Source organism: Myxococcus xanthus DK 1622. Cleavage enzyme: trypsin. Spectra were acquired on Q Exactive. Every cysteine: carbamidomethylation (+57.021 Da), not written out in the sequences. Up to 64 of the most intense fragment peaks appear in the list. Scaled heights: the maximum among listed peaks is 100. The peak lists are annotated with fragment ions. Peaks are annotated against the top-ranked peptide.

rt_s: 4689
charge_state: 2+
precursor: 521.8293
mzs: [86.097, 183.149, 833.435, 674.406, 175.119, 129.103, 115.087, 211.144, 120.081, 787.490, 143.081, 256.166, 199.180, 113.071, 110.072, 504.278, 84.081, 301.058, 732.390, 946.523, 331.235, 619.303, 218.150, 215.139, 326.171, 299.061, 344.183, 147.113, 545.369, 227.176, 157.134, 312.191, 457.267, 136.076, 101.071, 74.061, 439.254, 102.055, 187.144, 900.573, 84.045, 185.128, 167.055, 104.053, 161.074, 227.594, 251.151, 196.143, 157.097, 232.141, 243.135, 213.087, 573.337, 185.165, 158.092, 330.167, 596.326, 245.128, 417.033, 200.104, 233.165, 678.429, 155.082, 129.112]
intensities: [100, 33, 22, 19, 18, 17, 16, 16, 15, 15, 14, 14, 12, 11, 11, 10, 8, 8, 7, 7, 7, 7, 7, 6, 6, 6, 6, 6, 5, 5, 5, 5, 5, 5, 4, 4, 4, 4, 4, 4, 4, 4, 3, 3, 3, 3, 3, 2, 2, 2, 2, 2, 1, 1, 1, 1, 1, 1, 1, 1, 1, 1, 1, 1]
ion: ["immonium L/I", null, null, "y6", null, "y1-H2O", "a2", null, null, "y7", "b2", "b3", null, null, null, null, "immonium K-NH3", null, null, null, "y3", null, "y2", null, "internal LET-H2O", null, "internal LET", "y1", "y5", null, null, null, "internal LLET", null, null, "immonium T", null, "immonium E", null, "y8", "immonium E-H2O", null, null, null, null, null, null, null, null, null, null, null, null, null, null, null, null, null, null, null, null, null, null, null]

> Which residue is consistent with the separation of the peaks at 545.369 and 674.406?
The difference is 129.037, which corresponds to glutamate (E), residue mass 129.043.

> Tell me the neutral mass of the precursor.
By the relation M = (m/z − 1.00728) × 2, M is 1041.644 Da.

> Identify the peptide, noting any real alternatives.
AALLETILAK (prob. 0.99)

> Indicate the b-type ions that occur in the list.
b2 and b3.